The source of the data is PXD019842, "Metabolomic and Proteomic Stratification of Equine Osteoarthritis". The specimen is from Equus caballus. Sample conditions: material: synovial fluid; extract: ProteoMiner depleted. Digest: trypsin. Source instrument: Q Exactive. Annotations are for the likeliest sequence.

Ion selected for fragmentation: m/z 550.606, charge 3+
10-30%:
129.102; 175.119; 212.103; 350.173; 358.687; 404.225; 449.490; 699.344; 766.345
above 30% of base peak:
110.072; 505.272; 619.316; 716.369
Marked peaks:
mz,ion
175.119,y1 +R
404.225,y4 +GTA
505.272,y5 +T
619.316,y6 +N
716.369,y7 +P
358.687,y7^2+
766.345,b7
699.344,y7-NH3
350.173,y7-NH3^2+
212.103,internal PN
110.072,imm(H)
Possible peptides:
* GLHQQDSPAPNTGTAR (highly likely)
Backbone bonds with an ion: 6 of 15
Protein's organism: Equus caballus
Specificity: one end was not made by the enzyme